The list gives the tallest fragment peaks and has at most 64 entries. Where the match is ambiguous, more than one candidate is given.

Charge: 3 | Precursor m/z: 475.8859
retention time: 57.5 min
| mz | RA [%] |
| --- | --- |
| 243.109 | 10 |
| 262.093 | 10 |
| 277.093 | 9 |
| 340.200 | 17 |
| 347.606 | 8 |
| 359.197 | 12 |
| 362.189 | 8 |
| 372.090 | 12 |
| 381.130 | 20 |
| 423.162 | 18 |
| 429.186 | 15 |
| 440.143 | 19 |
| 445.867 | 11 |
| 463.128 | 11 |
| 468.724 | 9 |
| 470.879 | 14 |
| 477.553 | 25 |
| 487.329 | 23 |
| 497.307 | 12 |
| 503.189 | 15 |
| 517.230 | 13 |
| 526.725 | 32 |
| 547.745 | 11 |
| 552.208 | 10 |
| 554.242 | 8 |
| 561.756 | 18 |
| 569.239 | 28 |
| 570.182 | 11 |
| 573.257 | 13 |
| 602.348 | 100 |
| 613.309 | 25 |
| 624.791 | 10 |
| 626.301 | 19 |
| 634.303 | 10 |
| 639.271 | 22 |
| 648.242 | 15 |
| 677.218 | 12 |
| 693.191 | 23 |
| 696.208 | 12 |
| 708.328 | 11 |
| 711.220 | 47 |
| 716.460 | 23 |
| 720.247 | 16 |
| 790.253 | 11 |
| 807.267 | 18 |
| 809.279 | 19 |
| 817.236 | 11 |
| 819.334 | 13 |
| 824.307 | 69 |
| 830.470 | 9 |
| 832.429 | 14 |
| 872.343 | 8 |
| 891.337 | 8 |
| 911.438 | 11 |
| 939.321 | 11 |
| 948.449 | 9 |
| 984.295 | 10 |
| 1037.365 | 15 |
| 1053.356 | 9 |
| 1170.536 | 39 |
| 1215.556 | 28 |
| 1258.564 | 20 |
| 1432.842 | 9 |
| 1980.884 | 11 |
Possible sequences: unknown
Precursor neutral mass: 1424.636 Da

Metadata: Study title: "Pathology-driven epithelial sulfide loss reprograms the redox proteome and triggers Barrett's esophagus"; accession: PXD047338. The origin of the sample is Homo sapiens. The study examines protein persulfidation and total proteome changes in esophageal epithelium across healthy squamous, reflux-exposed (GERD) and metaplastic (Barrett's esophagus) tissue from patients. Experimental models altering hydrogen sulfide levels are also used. Conditions of this sample: material: esophageal biopsy. Protease for the digest: trypsin. Spectra from timsTOF Pro 2.